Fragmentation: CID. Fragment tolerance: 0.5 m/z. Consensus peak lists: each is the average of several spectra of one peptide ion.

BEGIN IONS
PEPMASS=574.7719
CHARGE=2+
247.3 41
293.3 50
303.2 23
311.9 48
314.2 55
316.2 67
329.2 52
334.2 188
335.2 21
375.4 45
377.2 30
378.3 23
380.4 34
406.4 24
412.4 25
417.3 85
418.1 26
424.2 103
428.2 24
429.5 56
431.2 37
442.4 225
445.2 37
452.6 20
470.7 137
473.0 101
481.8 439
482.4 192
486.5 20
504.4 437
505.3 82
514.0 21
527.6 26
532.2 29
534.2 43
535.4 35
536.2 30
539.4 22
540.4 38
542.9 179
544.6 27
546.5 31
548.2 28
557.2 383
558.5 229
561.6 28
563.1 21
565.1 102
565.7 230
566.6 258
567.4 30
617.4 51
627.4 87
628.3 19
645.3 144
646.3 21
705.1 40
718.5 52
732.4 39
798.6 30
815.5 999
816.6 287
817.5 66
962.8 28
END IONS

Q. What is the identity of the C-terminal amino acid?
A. R (arginine).

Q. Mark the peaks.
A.
* 303.2 = y2 +QR
* 417.3 = y3 +N
* 504.4 = y4 +S
* 718.5 = y6 +TI
* 815.5 = y7 +P
* 481.8 = y8²⁺ +M[Oxidation]
* 334.2 = b3 +GEM[Oxidation]
* 431.2 = b4 +P
* 532.2 = b5 +T
* 645.3 = b6 +I
* 732.4 = b7 +S
* 473.0 = y8-H2O²⁺
* 316.2 = b3-H2O
* 627.4 = b6-H2O
* 565.7 = prec-H2O²⁺
* 566.6 = prec-NH3²⁺
* 418.1 = y3 iso1
* 505.3 = y4 iso1
* 646.3 = b6 iso1
* 816.6 = y7 iso1

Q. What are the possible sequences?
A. {"GEM[Oxidation]PTISNQR": "99%"}

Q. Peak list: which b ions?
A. b3, b4, b5, b6 and b7.

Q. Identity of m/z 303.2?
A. The peak at m/z 303.2 is the ion y2, which here means the last 2 residues (QR), charge 1+.